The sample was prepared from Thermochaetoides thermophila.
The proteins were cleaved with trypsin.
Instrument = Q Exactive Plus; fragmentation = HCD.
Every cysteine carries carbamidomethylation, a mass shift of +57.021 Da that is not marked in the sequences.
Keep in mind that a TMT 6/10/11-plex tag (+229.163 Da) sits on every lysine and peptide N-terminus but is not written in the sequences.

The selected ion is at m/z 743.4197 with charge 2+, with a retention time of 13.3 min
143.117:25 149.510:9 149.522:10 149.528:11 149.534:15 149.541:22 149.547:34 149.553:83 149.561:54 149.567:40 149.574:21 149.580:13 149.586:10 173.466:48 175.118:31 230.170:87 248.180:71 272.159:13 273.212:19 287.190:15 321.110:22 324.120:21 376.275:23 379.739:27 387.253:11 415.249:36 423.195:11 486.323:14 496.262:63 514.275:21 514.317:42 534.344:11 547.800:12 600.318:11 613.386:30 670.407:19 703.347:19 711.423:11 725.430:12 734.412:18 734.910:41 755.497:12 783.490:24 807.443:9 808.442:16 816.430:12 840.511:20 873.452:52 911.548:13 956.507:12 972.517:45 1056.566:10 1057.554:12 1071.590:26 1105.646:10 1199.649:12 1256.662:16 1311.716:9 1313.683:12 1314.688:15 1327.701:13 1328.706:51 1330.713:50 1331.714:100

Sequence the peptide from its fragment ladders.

Precursor m/z = 743.4197, charge = 2+, neutral mass = 1484.825 Da.

The y series is read from the C-terminus and starts from water plus a proton (19.018):
y1 175.118: +156.100 = R
y ion 703.347: +528.229 = an open gap
y ion 816.430: +113.083 = L/I
y ion 873.452: +57.022 = G
y ion 972.517: +99.065 = V
y ion 1071.590: +99.073 = V
y ion 1199.649: +128.059 = Q
What remains between the final y ion and the whole peptide (MH+)? 286.18 = G with the terminal +229.16

We read the b series from the N-terminus, starting from a proton (1.007):
b1 287.190: +286.183 = G with the terminal +229.16
b2 415.249: +128.059 = Q
b3 514.317: +99.068 = V
b4 613.386: +99.069 = V
b5 670.407: +57.021 = G
b6 783.490: +113.083 = L/I
b7 840.511: +57.021 = G
b8 911.548: +71.037 = A
b ion 1311.716: +400.168 = an open gap
From: last b ion; to: whole peptide (MH+ - H2O); difference: 156.11 = R

Together the steps give GQVVGLGA[400.168]R, with each open stretch written as its mass. Any L could be I.

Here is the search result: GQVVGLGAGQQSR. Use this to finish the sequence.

GQQS weighs 400.171, for the gap of 400.168.
Calculated mass 1484.826 Da; observed 1484.825 Da.

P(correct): 99%
Marked peaks: 175.118 is y1 +R, 703.347 is y7, 816.430 is y8 +L, 873.452 is y9 +G, 972.517 is y10 +V, 1071.590 is y11 +V, 1199.649 is y12 +Q, 287.190 is b1 +G, 415.249 is b2 +Q, 514.317 is b3 +V, 613.386 is b4 +V, 670.407 is b5 +G, 783.490 is b6 +L, 840.511 is b7 +G, 911.548 is b8 +A, 1311.716 is b12, 387.253 is a2, 486.323 is a3, 755.497 is a6, 734.412 is precursor-H2O++, 734.910 is precursor-NH3++, 230.170 is cleaved tag